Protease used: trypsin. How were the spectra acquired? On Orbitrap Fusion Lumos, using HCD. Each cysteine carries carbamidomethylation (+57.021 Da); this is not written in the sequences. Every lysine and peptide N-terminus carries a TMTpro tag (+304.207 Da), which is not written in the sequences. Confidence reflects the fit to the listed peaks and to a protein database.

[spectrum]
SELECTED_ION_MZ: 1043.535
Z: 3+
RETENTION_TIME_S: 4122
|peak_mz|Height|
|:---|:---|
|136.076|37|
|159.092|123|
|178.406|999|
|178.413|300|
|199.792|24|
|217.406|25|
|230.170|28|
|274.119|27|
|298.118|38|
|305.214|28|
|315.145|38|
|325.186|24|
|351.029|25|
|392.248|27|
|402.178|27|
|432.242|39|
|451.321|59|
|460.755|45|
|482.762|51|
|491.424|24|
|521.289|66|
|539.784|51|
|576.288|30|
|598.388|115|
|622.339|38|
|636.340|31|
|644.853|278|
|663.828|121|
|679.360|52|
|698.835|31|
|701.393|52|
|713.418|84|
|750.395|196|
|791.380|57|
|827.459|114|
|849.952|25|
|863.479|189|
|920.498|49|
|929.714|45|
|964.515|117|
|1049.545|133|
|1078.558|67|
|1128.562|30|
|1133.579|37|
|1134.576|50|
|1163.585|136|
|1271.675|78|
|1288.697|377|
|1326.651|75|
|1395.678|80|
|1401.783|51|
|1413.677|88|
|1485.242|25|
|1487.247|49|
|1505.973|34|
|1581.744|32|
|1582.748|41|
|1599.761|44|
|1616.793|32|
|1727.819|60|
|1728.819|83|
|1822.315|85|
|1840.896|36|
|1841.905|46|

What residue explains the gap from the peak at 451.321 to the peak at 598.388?
That is a gap of 147.067, so it matches phenylalanine (F) (residue mass 147.068).

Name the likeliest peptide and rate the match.
1. SETGALGENYSWQIPINHNDFK (prob. 99%)

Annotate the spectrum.
451.321 [y1], 598.388 [y2], 713.418 [y3], 827.459 [y4], 964.515 [y5], 482.762 [y5^2], 1078.558 [y6], 539.784 [y6^2], 1288.697 [y8], 644.853 [y8^2], 1401.783 [y9], 701.393 [y9^2], 392.248 [b1], 521.289 [b2], 622.339 [b3], 679.360 [b4], 750.395 [b5], 863.479 [b6], 920.498 [b7], 1049.545 [b8], 1163.585 [b9], 1326.651 [b10], 1413.677 [b11], 1599.761 [b12], 1727.819 [b13], 1840.896 [b14], 1271.675 [y8-NH3], 636.340 [y8-NH3^2], 849.952 [y11-NH3^2], 1395.678 [b11-H2O], 1581.744 [b12-H2O], 274.119 [int SW], 315.145 [int WQ], 325.186 [int PIN], 402.178 [int SWQ], 576.288 [int PINHN], 136.076 [imm(Y)], 159.092 [imm(W)], 305.214 [intact tag], 1582.748 [b12-H2O isotope], 1728.819 [b13 isotope], 1841.905 [b14 isotope]

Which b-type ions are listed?
b1, b2, b3, b4, b5, b6, b7, b8, b9, b10, b11, b12, b13 and b14.

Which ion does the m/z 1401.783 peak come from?
The ion at m/z 1401.783 is y9, corresponding to the last 9 residues (IPINHNDFK), charge 1+.

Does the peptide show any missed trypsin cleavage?
It has none.

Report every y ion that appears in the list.
y1, y2, y3, y4, y5, y6, y8 and y9.